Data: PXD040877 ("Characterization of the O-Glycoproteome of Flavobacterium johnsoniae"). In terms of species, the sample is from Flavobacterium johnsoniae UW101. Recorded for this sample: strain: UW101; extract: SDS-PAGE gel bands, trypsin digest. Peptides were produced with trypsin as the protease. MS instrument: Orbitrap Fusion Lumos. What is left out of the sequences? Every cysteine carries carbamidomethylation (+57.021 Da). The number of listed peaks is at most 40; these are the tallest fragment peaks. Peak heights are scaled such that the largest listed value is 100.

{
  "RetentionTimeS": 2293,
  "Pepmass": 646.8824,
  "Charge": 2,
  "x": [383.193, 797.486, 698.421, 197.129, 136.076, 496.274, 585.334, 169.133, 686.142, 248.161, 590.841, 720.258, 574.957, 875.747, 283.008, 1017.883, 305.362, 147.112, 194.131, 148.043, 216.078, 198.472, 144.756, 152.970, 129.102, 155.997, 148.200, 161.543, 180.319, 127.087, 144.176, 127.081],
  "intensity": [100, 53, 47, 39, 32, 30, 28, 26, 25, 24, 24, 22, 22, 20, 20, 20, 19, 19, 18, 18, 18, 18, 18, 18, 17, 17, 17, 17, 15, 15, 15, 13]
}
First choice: [Delta:H(2)C(2)]-LGADIVIHSLTK (confidence 85%); else none of these (confidence 15%)
Modified residues: an acetaldehyde adduct on the N-terminus
Calculated mass: 1291.7500 Da
Error: +0.2 ppm
Organism: Flavobacterium johnsoniae
Order not fixed by the main ion series: L1-G2, A3-D4, H8-L10
Identified fragments: y1-18 129.102 | y1 147.112 | a2 169.133 | b2 197.129 | y2 248.161 | b4 383.193 | b5 496.274 | y5 585.334 | y6 698.421 | y7 797.486